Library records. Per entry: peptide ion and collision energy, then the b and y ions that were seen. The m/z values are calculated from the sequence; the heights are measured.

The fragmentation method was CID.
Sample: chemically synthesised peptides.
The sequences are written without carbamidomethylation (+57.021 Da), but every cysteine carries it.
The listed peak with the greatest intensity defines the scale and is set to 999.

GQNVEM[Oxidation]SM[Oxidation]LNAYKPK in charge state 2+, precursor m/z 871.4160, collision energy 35
```
- 244.166:86 y2
- 300.130:171 b3
- 372.261:599 y3
- 399.199:171 b4
- 528.241:143 b5
- 535.324:400 y4
- 606.361:371 y5
- 607.799:143 y10 2+
- 672.320:228 y11 2+
- 675.277:86 b6
- 720.404:657 y6
- 721.855:171 y12 2+
- 749.837:29 b13 2+
- 762.309:86 b7
- 778.876:999 y13 2+
- 833.488:371 y7
- 842.905:57 y14 2+
- 909.344:86 b8
- 980.523:228 y8
- 1022.428:171 b9
- 1067.555:599 y9
- 1136.471:171 b10
- 1207.508:228 b11
- 1214.591:599 y10
- 1343.633:771 y11
- 1370.572:599 b12
- 1442.702:86 y12
- 1498.667:714 b13
- 1556.745:57 y13
```

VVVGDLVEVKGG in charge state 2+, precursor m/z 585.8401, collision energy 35
```
- 199.144:200 b2
- 261.156:300 y3
- 298.213:150 b3
- 355.234:60 b4
- 360.224:170 y4
- 408.727:20 y8 2+
- 437.237:20 y9 2+
- 470.261:150 b5
- 486.772:589 y10 2+
- 489.267:340 y5
- 519.813:999 b10 2+
- 536.306:100 y11 2+
- 548.324:200 b11 2+
- 682.413:290 b7
- 701.419:100 y7
- 811.456:350 b8
- 816.446:120 y8
- 873.468:480 y9
- 910.524:679 b9
- 972.536:949 y10
- 1038.619:120 b10
- 1071.604:40 y11
```

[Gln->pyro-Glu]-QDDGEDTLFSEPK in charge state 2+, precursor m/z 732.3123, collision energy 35
```
- 227.066:40 b2
- 244.166:330 y2
- 342.093:70 b3
- 373.208:170 y3
- 399.115:120 b4
- 411.224:100 y7 2+
- 460.240:609 y4
- 528.157:310 b5
- 533.259:30 y9 2+
- 561.769:110 y10 2+
- 607.309:999 y5
- 619.283:759 y11 2+
- 643.184:300 b6
- 676.796:160 y12 2+
- 720.393:370 y6
- 744.232:340 b7
- 821.440:310 y7
- 857.316:390 b8
- 936.467:659 y8
- 1004.384:709 b9
- 1065.510:30 y9
- 1091.416:260 b10
- 1122.531:50 y10
- 1220.459:70 b11
- 1317.512:70 b12
```

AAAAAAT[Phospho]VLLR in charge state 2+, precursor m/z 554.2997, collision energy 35
```
- 175.119:230 y1
- 214.119:80 b3
- 285.156:120 b4
- 288.203:999 y2
- 356.193:160 b5
- 401.287:559 y3
- 412.225:30 y7 2+
- 427.230:120 b6
- 447.744:60 y8 2+
- 483.263:250 y9 2+
- 500.355:70 y4
- 518.781:30 y10 2+
- 608.244:20 b7
- 681.370:120 y5
- 707.312:170 b8
- 752.407:270 y6
- 820.396:539 b9
- 823.444:230 y7
- 894.481:100 y8
- 933.481:280 b10
- 965.518:20 y9
```

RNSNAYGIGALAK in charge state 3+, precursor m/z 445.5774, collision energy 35
```
- 136.079:200 b2 2+
- 147.113:30 y1
- 218.150:30 y2
- 236.617:40 b4 2+
- 271.151:10 b2
- 272.135:160 b5 2+
- 286.692:90 y6 2+
- 315.203:220 y7 2+
- 331.234:170 y3
- 353.667:599 b6 2+
- 358.183:20 b3
- 382.178:240 b7 2+
- 396.734:420 y8 2+
- 402.271:80 y4
- 432.253:70 y9 2+
- 438.720:340 b8 2+
- 459.293:839 y5
- 467.230:80 b9 2+
- 472.226:90 b4
- 502.749:50 b10 2+
- 532.790:20 y11 2+
- 543.263:819 b5
- 559.291:110 b11 2+
- 572.377:180 y6
- 589.812:20 y12 2+
- 594.810:200 b12 2+
- 629.398:999 y7
- 706.327:140 b6
- 763.348:190 b7
- 792.461:160 y8
```

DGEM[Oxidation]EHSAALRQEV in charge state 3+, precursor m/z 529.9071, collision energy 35
```
- 173.056:30 b2
- 302.098:50 b3
- 322.690:40 y5 2+
- 358.208:120 y6 2+
- 375.187:30 y3
- 393.727:10 y7 2+
- 401.637:40 b7 2+
- 437.243:190 y8 2+
- 449.134:50 b4
- 472.674:340 b9 2+
- 505.773:100 y9 2+
- 531.289:20 y4
- 570.294:170 y10 2+
- 578.176:20 b5
- 607.267:60 b11 2+
- 643.812:380 y11 2+
- 644.373:609 y5
- 671.296:130 b12 2+
- 708.333:380 y12 2+
- 715.410:310 y6
- 735.818:999 b13 2+
- 736.844:230 y13 2+
- 786.447:50 y7
- 873.479:60 y8
- 944.341:40 b9
```

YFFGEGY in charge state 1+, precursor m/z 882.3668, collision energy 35
```
- 311.139:110 b2
- 368.145:70 y3
- 425.167:120 y4
- 458.207:150 b3
- 515.229:90 b4
- 572.235:999 y5
- 644.271:729 b5
- 701.293:519 b6
- 719.304:70 y6
```

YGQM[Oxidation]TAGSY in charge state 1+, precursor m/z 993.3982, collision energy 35
```
- 349.151:125 b3
- 496.186:333 b4
- 498.219:83 y5
- 597.234:208 b5
- 645.255:208 y6
- 668.271:708 b6
- 725.292:291 b7
- 773.313:146 y7
- 812.324:999 b8
- 830.335:479 y8
```

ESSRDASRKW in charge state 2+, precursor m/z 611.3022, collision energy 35
```
- 333.192:40 y2
- 445.210:130 b8 2+
- 460.215:50 b4
- 503.265:30 y8 2+
- 509.257:999 b9 2+
- 546.781:300 y9 2+
- 575.242:150 b5
- 576.325:80 y4
- 647.362:160 y5
- 733.311:10 b7
- 762.389:50 y6
- 889.412:20 b8
```

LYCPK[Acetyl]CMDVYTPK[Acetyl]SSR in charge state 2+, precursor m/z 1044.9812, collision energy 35
```
- 349.183:10 y3
- 437.185:80 b3
- 616.341:729 y5
- 704.344:40 b5
- 717.389:490 y6
- 778.366:10 y12 2+
- 826.892:709 y13 2+
- 864.374:60 b6
- 880.452:400 y7
- 906.908:999 y14 2+
- 914.409:20 b14 2+
- 979.521:150 y8
- 988.439:20 y15 2+
- 995.415:90 b7
- 1094.548:170 y9
- 1110.442:70 b8
- 1209.510:220 b9
- 1225.588:150 y10
- 1372.573:210 b10
- 1385.619:190 y11
- 1473.621:300 b11
- 1555.724:10 y12
- 1652.777:320 y13
- 1740.779:30 b13
- 1827.811:20 b14
```